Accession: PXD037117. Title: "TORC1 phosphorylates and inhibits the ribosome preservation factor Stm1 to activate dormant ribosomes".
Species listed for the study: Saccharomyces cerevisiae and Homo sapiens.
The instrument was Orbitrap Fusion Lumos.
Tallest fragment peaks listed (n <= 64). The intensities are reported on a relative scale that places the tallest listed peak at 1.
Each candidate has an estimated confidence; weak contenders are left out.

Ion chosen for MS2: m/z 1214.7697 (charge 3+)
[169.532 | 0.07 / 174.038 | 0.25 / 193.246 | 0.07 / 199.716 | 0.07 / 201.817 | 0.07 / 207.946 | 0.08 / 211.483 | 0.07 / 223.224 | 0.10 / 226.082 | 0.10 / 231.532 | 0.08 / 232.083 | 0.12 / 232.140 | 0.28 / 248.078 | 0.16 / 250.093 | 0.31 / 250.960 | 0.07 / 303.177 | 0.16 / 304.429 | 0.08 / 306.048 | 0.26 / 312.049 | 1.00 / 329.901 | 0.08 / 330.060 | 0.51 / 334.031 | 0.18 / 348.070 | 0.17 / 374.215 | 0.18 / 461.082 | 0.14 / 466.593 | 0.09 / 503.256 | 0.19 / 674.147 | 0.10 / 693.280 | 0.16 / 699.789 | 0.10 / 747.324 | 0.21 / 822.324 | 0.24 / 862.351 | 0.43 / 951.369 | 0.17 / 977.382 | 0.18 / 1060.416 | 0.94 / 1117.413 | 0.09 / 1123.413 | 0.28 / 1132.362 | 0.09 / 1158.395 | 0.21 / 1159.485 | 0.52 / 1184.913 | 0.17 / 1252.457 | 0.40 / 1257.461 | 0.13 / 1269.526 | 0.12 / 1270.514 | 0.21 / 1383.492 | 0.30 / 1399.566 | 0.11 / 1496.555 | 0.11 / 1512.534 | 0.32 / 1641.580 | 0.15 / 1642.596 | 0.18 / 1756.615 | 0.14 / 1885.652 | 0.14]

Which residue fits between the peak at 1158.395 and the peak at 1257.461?
Taking the difference yields 99.066, in agreement with valine (V), residue mass 99.068.

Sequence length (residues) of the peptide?
30 residues long.

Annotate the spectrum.
232.140 is y2; 303.177 is y3; 374.215 is y4; 503.256 is y5; 747.324 is y7; 862.351 is y8; 977.382 is y9; 1158.395 is y10; 1257.461 is y11; 693.280 is b5; 822.324 is b6; 951.369 is b7; 1123.413 is b9; 1252.457 is b10; 1383.492 is b11; 1512.534 is b12; 1641.580 is b13; 1756.615 is b14; 1885.652 is b15; 1060.416 is y10-H3PO4; 1159.485 is y11-H3PO4; 1496.555 is y13-NH3; 1184.913 is b19-NH3^2+; 1642.596 is b13 isotope

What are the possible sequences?
YREEDEEGDEMEEDEDEQQVT(+79.97)DDDEEAAGR
Certainty: confident, 99%

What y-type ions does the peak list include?
y2, y3, y4, y5, y7, y8, y9, y10 and y11.

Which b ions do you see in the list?
b5, b6, b7, b9, b10, b11, b12, b13, b14 and b15.

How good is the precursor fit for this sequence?
With a calculated m/z of 1214.7708, the error comes to -0.9 ppm.